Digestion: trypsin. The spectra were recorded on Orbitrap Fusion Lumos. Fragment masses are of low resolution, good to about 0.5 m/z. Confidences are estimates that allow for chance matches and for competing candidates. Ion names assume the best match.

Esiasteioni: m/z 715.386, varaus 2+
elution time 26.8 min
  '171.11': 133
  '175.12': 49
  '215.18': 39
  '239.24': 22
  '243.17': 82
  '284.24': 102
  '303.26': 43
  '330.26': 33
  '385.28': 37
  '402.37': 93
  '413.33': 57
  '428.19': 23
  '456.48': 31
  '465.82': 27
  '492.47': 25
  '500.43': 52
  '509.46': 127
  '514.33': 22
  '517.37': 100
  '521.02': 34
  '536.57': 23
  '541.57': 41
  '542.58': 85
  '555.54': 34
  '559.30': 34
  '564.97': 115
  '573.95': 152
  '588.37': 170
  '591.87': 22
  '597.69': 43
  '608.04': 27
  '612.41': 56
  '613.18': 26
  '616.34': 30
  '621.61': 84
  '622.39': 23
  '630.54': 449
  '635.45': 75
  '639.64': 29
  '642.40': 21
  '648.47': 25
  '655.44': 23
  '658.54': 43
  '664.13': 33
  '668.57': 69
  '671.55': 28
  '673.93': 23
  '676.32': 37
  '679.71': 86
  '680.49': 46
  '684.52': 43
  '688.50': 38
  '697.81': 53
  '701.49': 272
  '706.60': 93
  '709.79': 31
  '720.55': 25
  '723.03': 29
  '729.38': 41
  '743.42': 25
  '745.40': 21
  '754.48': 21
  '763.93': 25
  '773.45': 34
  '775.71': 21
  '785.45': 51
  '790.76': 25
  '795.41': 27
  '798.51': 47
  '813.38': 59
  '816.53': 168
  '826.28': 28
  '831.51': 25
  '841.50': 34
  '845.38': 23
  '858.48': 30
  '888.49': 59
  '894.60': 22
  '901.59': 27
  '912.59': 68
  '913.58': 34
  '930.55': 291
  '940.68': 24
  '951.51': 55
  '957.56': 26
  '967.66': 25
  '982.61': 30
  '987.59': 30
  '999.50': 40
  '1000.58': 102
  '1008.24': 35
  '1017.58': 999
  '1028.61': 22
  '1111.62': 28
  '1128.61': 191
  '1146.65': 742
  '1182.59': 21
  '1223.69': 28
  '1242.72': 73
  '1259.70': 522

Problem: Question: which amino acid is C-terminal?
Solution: Arginine [R].

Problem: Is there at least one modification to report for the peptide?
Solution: No, none.

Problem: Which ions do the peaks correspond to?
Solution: 171.11 [b2], 175.12 [y1], 284.24 [b3], 303.26 [y2], 402.37 [y3], 413.33 [b4], 509.46 [y9++], 517.37 [y4], 564.97 [y10-H2O++], 573.95 [y10++], 588.37 [y5], 621.61 [y11-H2O++], 630.54 [y11++], 701.49 [y6], 706.60 [precursor-H2O++], 729.38 [b7], 798.51 [y7-H2O], 816.53 [y7], 912.59 [y8-H2O], 930.55 [y8], 1000.58 [y9-NH3 or a10], 1017.58 [y9], 1028.61 [b10], 1128.61 [y10-H2O], 1146.65 [y10], 1242.72 [y11-NH3], 1259.70 [y11]

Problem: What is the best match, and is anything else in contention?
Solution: AVLESNDLADVKR
Estimated confidence: secure

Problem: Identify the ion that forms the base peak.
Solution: Identity of m/z 1017.58: y9 - the last 9 residues (SNDLADVKR), charge 1+.

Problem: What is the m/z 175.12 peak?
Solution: The signal at m/z 175.12 corresponds to y1, namely the last residue (R), charge 1+.

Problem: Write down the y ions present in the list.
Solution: y1, y2, y3, y4, y5, y6, y7, y8, y9, y10 and y11.

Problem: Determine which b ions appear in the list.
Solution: b2, b3, b4, b7 and b10.